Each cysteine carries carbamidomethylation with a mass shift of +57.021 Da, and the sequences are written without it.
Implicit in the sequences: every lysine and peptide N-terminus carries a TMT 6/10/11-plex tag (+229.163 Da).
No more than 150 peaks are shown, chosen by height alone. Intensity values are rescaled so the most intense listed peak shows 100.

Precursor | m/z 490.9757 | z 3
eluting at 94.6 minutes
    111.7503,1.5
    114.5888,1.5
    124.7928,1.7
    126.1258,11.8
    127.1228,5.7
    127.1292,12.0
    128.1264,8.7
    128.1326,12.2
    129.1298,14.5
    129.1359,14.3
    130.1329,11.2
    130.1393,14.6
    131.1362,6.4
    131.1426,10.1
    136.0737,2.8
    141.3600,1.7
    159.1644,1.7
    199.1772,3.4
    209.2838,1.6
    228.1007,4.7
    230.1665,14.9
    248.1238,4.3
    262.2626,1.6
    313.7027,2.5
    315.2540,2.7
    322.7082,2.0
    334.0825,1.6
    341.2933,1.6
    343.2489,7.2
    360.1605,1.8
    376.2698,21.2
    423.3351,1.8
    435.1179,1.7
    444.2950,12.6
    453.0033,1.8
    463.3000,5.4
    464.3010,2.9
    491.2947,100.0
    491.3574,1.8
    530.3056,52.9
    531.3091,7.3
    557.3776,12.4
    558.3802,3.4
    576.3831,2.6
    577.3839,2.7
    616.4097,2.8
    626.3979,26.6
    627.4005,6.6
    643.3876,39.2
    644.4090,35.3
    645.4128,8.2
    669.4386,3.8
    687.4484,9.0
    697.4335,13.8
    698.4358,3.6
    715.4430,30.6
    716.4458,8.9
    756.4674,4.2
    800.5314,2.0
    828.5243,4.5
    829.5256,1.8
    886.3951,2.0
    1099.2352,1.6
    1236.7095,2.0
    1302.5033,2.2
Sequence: LTLSALLD(-h2o)GK, probability 70%; alternatively LTLSALID(-h2o)GK, probability 15%
What each peak is (first sequence):
  126.1258 reporter ion
  127.1228 reporter ion
  127.1292 reporter ion
  128.1264 reporter ion
  128.1326 reporter ion
  129.1298 reporter ion
  129.1359 reporter ion
  130.1329 reporter ion
  130.1393 reporter ion
  131.1362 reporter ion
  131.1426 reporter ion
  230.1665 whole tag
  315.2540 a1
  343.2489 b1
  376.2698 y1
  444.2950 b2
  530.3056 y3
  531.3091 y3 M+1
  557.3776 b3
  558.3802 b3 M+1
  616.4097 a4
  626.3979 b4-H2O
  627.4005 b4-H2O M+1
  643.3876 y4
  644.4090 b4
  645.4128 b4 M+1
  687.4484 a5
  697.4335 b5-H2O
  698.4358 b5-H2O M+1
  715.4430 b5
  716.4458 b5 M+1
  756.4674 y5
  800.5314 a6
  828.5243 b6
  829.5256 b6 M+1

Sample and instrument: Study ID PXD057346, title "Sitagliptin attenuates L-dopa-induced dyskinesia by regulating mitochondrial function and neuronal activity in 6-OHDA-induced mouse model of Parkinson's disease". Source organism: Mus musculus. The study tests whether sitagliptin, an antidiabetic drug, reduces L-dopa-induced dyskinesia in a mouse model of Parkinson's disease made by unilateral 6-OHDA lesion. Lesioned mice received L-dopa with vehicle or with sitagliptin for 11 days, and striatal proteomes were compared by TMT 11-plex labelling with high-pH fractionation. Sample conditions: run type: fraction series; material: striatum; mixed conditions: vehicle + L-dopa and sitagliptin + L-dopa; fraction: fraction 01. The protease here was trypsin. MS/MS on Orbitrap Exploris 240, fragmentation by HCD.